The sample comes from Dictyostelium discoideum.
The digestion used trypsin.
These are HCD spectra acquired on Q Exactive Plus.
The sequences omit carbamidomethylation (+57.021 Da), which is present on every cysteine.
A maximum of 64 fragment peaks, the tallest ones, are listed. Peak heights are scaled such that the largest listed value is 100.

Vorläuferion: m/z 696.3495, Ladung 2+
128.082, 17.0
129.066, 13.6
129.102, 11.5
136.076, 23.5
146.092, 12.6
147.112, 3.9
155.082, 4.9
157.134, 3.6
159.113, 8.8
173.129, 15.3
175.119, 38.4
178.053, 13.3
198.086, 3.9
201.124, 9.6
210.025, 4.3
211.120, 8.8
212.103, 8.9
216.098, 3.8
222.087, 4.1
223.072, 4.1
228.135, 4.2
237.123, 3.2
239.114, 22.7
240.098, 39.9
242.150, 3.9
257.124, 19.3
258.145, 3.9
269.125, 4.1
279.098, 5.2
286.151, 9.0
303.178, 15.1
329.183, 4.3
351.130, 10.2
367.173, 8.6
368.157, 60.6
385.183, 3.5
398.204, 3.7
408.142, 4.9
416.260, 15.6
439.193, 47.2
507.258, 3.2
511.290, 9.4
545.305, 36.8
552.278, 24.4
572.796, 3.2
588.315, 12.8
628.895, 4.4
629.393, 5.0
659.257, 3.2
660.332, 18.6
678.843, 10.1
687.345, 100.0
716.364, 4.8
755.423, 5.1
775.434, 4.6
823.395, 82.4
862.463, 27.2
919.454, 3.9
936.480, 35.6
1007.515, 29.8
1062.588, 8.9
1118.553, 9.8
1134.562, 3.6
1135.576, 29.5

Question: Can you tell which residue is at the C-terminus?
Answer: That is arginine (R).

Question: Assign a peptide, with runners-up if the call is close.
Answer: QQQAIYDEIQR
Est. probability: 0.99

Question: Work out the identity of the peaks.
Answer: 136.08 is immonium Y, 175.12 is y1, 239.11 is b2-H2O, 240.10 is b2-NH3, 242.15 is internal IQ, 257.12 is b2, 279.10 is internal YD, 286.15 is y2-NH3, 303.18 is y2, 367.17 is b3-H2O, 368.16 is b3-NH3, 385.18 is b3, 408.14 is internal YDE, 416.26 is y3, 439.19 is b4-NH3, 545.31 is y4, 552.28 is b5-NH3, 660.33 is y5, 687.35 is precursor-H2O^2+, 823.40 is y6, 919.45 is y7-NH3, 936.48 is y7, 1007.52 is y8, 1118.55 is y9-NH3, 1135.58 is y9